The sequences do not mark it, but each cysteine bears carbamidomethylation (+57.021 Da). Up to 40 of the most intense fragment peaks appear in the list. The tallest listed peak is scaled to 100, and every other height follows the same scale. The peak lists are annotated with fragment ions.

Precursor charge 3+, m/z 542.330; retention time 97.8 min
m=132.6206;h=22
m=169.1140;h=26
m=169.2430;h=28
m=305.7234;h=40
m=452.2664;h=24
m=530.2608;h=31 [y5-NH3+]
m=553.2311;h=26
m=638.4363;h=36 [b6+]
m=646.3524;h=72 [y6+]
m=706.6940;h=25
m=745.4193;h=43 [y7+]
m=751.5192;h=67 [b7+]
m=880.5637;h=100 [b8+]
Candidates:
1. LAIRALLEVVQSGQK	strong
Molecular formula: C72H129N21O21 | Calculated monoisotopic mass: 1623.9672 Da | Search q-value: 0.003 | Protein: Proteasome subunit alpha type (LOC113493235, A0A7E5VF40) | Protein positions: 192-206 | Species: Trichoplusia ni | Observed mass: 1623.968 Da | Residues whose order the peaks leave open: L1-L6, V10-K15

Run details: Species of origin: Trichoplusia ni. Sample details: strain: High Five cells; material: purified recombinant human UBR4/KCMF1/CALM1 complex with copurified insect proteins; extract: HisTrap affinity and size-exclusion purification. Enzyme: trypsin. The instrument in this experiment was Orbitrap Exploris 480; ions were fragmented by HCD.